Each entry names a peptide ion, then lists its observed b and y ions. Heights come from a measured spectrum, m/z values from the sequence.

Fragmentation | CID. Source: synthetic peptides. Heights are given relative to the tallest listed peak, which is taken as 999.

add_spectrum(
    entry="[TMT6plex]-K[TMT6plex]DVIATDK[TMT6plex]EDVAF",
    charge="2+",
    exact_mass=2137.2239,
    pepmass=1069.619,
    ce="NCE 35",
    peaks=[(587.428,50,"b1"),(702.455,190,"b2"),(779.992,40,"b8 2+"),(801.523,50,"b3"),(844.513,50,"b9 2+"),(902.027,999,"b10 2+"),(914.608,70,"b4"),(937.519,300,"y6"),(951.561,280,"b11 2+"),(985.645,40,"b5"),(987.080,460,"b12 2+"),(1052.546,30,"y7"),(1086.692,10,"b6"),(1153.594,30,"y8"),(1201.719,240,"b7"),(1224.631,60,"y9"),(1337.715,30,"y10"),(1436.783,80,"y11"),(1551.810,30,"y12")]
)

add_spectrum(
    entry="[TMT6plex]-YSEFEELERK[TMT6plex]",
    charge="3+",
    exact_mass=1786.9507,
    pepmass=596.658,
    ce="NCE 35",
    peaks=[(266.692,255,"y2 2+"),(331.213,20,"y3 2+"),(376.276,313,"y1"),(387.755,744,"y4 2+"),(393.234,98,"b1"),(452.277,999,"y5 2+"),(480.266,78,"b2"),(516.798,20,"y6 2+"),(532.377,39,"y2"),(590.332,979,"y7 2+"),(609.308,333,"b3"),(654.854,59,"y8 2+"),(698.370,450,"y9 2+"),(706.848,176,"b9 2+"),(756.377,196,"b4"),(774.503,20,"y4"),(885.419,509,"b5"),(1014.462,450,"b6"),(1127.546,39,"b7"),(1256.588,98,"b8")]
)

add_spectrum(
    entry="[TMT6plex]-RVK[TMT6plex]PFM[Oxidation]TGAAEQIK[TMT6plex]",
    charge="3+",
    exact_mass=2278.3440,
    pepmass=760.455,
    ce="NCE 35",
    peaks=[(376.276,787,"y1"),(386.271,121,"b1"),(421.802,242,"b3 2+"),(473.282,30,"y7 2+"),(485.340,30,"b2"),(489.360,575,"y2"),(543.863,121,"b5 2+"),(597.323,30,"y9 2+"),(617.418,999,"y3"),(667.905,121,"b7 2+"),(670.858,61,"y10 2+"),(696.415,272,"b8 2+"),(719.384,242,"y11 2+"),(731.934,515,"b9 2+"),(746.461,605,"y4"),(767.452,91,"b10 2+"),(817.498,454,"y5"),(831.974,878,"b11 2+"),(842.598,151,"b3"),(888.535,182,"y6"),(896.003,484,"b12 2+"),(898.013,61,"y12 2+"),(939.650,30,"b4"),(945.557,303,"y7"),(947.547,121,"y13 2+"),(952.545,484,"b13 2+"),(1046.604,182,"y8"),(1086.719,61,"b5"),(1437.761,61,"y11")]
)

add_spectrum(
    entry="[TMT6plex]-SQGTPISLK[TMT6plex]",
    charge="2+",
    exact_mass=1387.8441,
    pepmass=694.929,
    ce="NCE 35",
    peaks=[(317.202,110,"b1"),(376.276,330,"y1"),(445.261,150,"b2"),(489.360,160,"y2"),(502.282,170,"b3"),(576.392,440,"y3"),(603.330,629,"b4"),(689.476,20,"y4"),(700.383,10,"b5"),(786.529,999,"y5"),(813.467,220,"b6"),(887.576,90,"y6"),(900.499,150,"b7"),(944.598,230,"y7"),(1013.583,130,"b8"),(1072.656,90,"y8")]
)

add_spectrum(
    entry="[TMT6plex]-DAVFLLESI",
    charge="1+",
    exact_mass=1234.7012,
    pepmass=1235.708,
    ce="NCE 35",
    peaks=[(345.197,30,"b1"),(416.234,70,"b2"),(515.303,90,"b3"),(574.345,60,"y5"),(662.371,300,"b4"),(775.455,460,"b5"),(888.539,460,"b6"),(891.519,30,"y8"),(1017.582,739,"b7"),(1104.614,999,"b8")]
)